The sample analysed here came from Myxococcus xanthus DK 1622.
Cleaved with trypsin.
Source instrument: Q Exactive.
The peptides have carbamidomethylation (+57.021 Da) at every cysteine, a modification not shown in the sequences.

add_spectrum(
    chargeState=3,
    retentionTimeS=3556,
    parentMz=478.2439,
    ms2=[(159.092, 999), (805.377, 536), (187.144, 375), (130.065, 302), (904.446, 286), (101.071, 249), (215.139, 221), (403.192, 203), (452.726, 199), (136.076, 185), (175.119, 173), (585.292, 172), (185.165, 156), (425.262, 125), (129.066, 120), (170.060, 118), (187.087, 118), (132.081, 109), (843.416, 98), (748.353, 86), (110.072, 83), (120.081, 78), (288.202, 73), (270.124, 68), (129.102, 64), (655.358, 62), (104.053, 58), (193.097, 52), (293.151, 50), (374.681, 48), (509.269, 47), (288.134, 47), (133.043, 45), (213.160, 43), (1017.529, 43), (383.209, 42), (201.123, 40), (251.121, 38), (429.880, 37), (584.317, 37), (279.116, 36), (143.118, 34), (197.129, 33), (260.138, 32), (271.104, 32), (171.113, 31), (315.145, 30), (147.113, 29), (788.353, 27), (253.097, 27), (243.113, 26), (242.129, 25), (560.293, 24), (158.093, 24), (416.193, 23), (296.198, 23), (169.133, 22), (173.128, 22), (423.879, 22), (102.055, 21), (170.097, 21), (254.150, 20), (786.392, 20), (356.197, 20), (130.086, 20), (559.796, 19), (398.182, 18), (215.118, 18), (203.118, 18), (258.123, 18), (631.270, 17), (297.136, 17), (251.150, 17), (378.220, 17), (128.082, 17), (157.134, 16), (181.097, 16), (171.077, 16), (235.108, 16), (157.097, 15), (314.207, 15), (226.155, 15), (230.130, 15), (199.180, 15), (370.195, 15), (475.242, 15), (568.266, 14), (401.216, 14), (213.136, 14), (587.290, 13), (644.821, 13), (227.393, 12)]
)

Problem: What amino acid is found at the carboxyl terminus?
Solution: Arginine, R.

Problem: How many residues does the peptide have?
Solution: A total of 12 residues.

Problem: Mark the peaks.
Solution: 175.119 y1 +R, 288.202 y2 +L, 425.262 y3 +H, 213.136 y3^2, 585.292 y4 +C, 293.151 y4^2, 748.353 y5 +Y, 374.681 y5^2, 805.377 y6 +G, 403.192 y6^2, 904.446 y7 +V, 452.726 y7^2, 1017.529 y8 +L, 509.269 y8^2, 559.796 y9^2 +T, 129.066 b2 +GA, 315.145 b3 +W, 416.193 b4 +T, 158.093 y1-NH3, 568.266 y4-NH3, 788.353 y6-NH3, 297.136 b3-H2O, 398.182 b4-H2O, 101.071 a2, 129.102 int VG-CO, 157.097 int VG, 185.165 int LV-CO, 187.144 int TL-CO, 197.129 int TL-H2O, 213.160 int LV, 215.139 int TL, 230.130 int AW-CO, 251.150 int HL, 258.123 int AW, 260.138 int WT-CO, 270.124 int WT-H2O, 288.134 int WT, 296.198 int TLV-H2O, 314.207 int TLV, 383.209 int WTL-H2O, 401.216 int WTL, 110.072 imm. H, 133.043 imm. C(cam), 136.076 imm. Y, 159.092 imm. W, 560.293 y9^2 M+1

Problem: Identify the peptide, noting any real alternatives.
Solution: GAWTLVGYCHLR (99%)
Further peaks fit a co-eluting peptide: IGMAYFVR [z=2] - 171.113 b2, 584.317 y4, 655.358 y5, 786.392 y6, 843.416 y7